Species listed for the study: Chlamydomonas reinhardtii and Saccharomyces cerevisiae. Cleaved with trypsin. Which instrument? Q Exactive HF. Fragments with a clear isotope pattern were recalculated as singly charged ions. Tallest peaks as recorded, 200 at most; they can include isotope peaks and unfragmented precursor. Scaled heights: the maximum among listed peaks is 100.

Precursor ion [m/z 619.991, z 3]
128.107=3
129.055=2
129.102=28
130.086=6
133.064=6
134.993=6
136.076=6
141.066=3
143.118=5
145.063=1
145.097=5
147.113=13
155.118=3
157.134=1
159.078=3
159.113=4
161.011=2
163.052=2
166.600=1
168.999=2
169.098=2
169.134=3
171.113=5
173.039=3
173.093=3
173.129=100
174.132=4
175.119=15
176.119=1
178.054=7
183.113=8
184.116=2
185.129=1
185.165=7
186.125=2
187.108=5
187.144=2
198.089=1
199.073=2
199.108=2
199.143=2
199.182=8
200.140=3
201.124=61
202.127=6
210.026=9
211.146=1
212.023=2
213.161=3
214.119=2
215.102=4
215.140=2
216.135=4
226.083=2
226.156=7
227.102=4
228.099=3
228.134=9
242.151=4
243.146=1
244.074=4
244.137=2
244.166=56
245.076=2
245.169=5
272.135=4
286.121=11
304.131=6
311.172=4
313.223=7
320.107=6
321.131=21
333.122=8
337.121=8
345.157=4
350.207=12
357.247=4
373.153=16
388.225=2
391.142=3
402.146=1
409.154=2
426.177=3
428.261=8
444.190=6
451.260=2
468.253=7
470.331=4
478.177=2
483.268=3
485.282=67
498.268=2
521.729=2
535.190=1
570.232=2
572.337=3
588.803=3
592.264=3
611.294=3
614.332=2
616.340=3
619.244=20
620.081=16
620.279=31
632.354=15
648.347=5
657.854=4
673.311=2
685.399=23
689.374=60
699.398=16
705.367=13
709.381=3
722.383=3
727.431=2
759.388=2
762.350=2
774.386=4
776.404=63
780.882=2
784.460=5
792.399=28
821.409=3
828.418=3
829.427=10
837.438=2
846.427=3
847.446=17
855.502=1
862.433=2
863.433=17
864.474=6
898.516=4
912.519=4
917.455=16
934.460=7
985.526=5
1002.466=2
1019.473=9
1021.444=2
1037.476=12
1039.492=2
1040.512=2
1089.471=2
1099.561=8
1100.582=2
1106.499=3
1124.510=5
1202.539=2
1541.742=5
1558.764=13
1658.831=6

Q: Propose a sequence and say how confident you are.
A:
- SLVDESKNSNGGAELLPK | 99%

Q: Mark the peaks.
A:
m/z 147.113: y1
m/z 244.166: y2
m/z 357.247: y3
m/z 470.331: y4
m/z 727.431: y7
m/z 784.460: y8
m/z 898.516: y9
m/z 985.526: y10
m/z 1099.561: y11
m/z 614.332: y12++
m/z 657.854: y13++
m/z 722.383: y14++
m/z 1558.764: y15
m/z 829.427: y16++
m/z 201.124: b2
m/z 759.388: b7
m/z 129.102: y1-H2O
m/z 130.086: y1-NH3
m/z 226.156: y2-H2O
m/z 1541.742: y15-NH3
m/z 183.113: b2-H2O
m/z 173.129: a2
m/z 174.132: a2 M+1
m/z 184.116: b2-H2O M+1
m/z 202.127: b2 M+1
m/z 245.169: y2 M+1